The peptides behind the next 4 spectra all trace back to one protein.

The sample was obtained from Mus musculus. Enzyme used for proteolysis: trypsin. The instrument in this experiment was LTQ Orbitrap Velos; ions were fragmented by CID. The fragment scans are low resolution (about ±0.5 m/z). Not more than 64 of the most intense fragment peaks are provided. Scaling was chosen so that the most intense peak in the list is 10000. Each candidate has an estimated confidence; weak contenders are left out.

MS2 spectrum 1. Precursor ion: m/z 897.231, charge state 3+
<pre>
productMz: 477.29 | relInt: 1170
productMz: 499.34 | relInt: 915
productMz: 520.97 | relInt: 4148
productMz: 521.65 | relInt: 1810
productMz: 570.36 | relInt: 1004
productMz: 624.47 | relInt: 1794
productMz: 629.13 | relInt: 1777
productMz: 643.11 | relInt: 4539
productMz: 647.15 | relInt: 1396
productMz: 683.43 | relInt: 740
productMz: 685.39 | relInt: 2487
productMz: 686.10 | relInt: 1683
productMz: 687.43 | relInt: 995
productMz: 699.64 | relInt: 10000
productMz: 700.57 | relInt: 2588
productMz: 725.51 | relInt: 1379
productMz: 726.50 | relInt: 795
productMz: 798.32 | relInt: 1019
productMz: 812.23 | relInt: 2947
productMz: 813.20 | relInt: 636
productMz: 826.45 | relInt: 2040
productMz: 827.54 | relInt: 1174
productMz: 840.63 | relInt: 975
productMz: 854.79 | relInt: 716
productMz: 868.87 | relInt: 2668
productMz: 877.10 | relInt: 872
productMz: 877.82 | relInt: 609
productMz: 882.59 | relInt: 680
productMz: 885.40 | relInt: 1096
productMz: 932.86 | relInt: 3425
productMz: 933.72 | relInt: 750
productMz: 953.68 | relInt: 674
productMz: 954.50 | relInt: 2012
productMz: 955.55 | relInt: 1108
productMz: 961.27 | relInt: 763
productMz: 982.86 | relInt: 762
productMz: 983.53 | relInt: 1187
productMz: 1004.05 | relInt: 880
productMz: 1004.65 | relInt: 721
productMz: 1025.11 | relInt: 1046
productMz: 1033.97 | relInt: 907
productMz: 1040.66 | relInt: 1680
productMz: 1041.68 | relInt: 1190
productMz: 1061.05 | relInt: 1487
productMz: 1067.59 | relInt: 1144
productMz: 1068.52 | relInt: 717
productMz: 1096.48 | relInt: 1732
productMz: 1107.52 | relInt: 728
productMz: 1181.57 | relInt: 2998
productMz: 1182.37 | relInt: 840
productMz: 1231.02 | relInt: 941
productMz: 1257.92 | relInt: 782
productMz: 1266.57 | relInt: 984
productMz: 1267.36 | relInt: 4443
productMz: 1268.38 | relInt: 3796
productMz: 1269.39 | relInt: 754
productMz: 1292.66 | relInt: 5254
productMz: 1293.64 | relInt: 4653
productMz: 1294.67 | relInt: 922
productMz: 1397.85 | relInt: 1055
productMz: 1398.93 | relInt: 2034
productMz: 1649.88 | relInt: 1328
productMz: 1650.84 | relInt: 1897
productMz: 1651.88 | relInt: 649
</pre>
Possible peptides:
#1 [TMT6plex]-VGIALK[TMT6plex]PFLPQLQTTFTK[TMT6plex] | almost certain, 99%
Identified fragments:
- 699.64: b9(2+)
- 1292.66: y9
- 1293.64: y9 13C
- 643.11: b8(2+)
- 520.97: b6(2+)
- 932.86: b13(2+)
- 1181.57: y17(2+)
- 812.23: b11(2+)
- 868.87: b12(2+)
- 826.45: y5
- 954.50: y6
- 624.47: y3
- 1096.48: y15(2+)
- 1040.66: b6
- 1061.05: y14(2+)
- 647.15: y9(2+)
- 725.51: y4
- 1649.88: y12
- 1041.68: b6 13C
- 983.53: b14(2+)
- 827.54: y5 13C
- 477.29: y2
- 1067.59: y7
- 955.55: y6 13C
- 1397.85: b9
- 1025.11: b15-NH3(2+) or b15-H2O(2+)
- 570.36: b4
- 499.34: b3
- 1033.97: b15(2+)
- 1004.05: y13(2+)
- 726.50: y4 13C
- 683.43: b5
- 1068.52: y7 13C

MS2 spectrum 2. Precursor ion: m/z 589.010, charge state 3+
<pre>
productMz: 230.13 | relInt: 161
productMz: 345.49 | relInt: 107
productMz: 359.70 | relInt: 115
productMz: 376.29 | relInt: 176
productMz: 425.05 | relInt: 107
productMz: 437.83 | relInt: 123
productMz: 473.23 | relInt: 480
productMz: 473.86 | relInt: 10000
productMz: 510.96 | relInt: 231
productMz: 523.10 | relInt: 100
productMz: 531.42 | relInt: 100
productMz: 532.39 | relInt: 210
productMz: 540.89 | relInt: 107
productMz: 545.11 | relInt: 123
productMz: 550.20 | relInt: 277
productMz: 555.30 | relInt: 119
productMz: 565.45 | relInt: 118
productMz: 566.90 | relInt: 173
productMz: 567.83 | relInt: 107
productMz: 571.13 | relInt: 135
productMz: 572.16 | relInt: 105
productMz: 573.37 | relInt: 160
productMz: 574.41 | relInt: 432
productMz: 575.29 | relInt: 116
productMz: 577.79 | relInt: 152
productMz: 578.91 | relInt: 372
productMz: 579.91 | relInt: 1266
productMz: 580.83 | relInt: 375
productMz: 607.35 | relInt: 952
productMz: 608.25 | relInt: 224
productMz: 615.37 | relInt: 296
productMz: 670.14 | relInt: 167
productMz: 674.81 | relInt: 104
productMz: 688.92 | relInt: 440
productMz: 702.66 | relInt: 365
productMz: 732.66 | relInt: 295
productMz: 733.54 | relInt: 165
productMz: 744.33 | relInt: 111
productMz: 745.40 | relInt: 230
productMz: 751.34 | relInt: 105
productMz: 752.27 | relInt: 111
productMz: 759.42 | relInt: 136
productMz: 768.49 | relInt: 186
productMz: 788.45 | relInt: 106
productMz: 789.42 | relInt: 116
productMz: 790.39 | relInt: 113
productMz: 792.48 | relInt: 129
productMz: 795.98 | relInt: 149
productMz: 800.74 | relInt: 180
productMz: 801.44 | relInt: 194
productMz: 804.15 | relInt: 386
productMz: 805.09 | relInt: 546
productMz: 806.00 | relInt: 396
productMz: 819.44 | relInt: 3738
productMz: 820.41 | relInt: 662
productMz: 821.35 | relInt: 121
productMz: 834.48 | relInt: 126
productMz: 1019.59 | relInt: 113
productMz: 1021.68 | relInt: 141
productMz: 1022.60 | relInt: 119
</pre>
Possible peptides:
#1 [TMT6plex]-MK[TMT6plex]IDPDAFITR | almost certain, 99%
Identified fragments:
- 473.86: b4(2+)
- 819.44: y7
- 579.91: b6(2+)
- 607.35: y5
- 820.41: y7 13C
- 688.92: b8(2+)
- 615.37: b7(2+)
- 745.40: b9(2+)
- 608.25: y5 13C

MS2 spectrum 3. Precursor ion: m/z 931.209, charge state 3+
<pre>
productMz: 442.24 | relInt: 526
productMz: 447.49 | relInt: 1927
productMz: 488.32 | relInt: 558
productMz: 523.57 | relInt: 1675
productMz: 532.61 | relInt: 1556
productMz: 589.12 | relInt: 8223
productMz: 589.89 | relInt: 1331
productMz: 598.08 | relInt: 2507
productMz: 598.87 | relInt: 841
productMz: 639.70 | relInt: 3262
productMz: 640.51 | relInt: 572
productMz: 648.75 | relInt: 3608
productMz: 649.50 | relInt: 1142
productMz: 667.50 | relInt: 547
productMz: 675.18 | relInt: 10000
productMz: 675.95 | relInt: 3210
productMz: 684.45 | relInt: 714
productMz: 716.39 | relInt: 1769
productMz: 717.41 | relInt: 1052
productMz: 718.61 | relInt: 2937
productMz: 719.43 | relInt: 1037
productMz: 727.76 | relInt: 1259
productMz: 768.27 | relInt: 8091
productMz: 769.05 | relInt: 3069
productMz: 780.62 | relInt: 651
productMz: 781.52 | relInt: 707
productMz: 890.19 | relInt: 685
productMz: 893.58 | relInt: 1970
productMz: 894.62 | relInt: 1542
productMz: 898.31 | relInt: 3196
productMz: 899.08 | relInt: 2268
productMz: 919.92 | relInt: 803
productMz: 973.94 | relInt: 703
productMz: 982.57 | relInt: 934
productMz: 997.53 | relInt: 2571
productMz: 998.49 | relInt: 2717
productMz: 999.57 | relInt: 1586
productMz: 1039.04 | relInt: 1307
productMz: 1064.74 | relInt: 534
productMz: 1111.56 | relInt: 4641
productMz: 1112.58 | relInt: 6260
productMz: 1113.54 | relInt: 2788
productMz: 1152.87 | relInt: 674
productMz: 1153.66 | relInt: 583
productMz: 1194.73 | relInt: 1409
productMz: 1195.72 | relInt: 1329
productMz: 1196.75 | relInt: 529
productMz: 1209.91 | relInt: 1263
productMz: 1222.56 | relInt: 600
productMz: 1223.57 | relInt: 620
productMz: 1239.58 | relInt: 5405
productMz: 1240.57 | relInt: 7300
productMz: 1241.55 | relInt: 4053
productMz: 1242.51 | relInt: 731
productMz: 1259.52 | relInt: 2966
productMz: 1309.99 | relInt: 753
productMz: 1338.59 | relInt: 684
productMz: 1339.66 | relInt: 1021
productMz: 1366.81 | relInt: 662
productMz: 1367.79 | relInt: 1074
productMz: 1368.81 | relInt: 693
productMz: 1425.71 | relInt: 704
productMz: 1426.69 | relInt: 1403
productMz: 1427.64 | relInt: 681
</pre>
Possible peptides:
#1 [TMT6plex]-VLPQLISTITASVQNPALC[Nethylmaleimide]LVTR | almost certain, 99%
Identified fragments:
- 675.18: b11-H2O(2+)
- 768.27: b13-H2O(2+)
- 1239.58: y10
- 1111.56: y9
- 898.31: b15(2+)
- 718.61: b12-H2O(2+)
- 997.53: y8
- 598.08: b9(2+)
- 893.58: b6
- 447.49: b6(2+)
- 716.39: y5
- 1194.73: b9
- 1195.72: b9 13C
- 1039.04: b18(2+)
- 727.76: b12(2+)
- 717.41: y5 13C
- 982.57: b17(2+)
- 1425.71: y12
- 1338.59: y11
- 1152.87: b19(2+)
- 1366.81: b11
- 780.62: b5
- 1222.56: y10-NH3
- 488.32: y4
- 667.50: b4
- 442.24: b2

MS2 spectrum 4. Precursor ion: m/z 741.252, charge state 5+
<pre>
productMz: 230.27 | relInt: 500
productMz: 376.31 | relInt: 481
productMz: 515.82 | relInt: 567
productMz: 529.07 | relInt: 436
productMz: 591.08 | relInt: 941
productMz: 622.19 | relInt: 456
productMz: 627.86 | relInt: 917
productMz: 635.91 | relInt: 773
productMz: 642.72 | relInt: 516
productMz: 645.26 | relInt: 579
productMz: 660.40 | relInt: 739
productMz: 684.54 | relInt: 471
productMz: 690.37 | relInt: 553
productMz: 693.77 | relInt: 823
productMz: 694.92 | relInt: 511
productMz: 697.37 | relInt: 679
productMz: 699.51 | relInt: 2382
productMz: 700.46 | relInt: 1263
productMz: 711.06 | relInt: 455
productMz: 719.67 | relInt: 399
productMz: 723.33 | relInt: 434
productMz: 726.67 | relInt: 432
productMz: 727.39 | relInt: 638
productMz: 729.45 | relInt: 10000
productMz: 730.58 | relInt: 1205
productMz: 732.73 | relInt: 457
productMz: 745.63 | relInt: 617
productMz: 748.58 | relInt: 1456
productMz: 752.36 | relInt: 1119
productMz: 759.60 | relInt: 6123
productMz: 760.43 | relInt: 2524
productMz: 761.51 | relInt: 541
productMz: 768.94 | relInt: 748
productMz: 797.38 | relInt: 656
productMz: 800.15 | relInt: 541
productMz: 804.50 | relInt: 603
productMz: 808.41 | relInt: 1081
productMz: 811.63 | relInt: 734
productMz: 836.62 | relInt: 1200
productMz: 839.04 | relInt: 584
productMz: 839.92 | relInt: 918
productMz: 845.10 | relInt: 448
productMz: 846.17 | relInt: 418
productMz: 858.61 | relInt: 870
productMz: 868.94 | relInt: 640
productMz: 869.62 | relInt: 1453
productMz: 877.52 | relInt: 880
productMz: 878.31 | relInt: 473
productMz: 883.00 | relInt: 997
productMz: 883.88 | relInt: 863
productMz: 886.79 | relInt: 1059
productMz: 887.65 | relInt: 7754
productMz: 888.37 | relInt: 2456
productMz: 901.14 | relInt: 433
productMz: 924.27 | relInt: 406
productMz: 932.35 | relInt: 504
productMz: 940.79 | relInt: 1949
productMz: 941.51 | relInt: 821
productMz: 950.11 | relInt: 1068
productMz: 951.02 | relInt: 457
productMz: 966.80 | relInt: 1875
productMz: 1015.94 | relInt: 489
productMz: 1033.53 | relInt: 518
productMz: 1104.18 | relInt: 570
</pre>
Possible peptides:
#1 [TMT6plex]-MIWWANK[TMT6plex]EPRPPLEPQTIK[TMT6plex]PILK[TMT6plex] | almost certain, 99%
Identified fragments:
- 729.45: y15(3+)
- 759.60: b8(2+)
- 699.51: y4
- 966.80: y13(2+)
- 748.58: y9(2+)
- 869.62: y11(2+)
- 700.46: y4 13C
- 808.41: b9(2+)
- 883.00: b18(3+)
- 693.77: b13(3+)
- 660.40: b3
- 376.31: y1

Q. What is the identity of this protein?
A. Stalled ribosome sensor GCN1 (Gcn1, E9PVA8).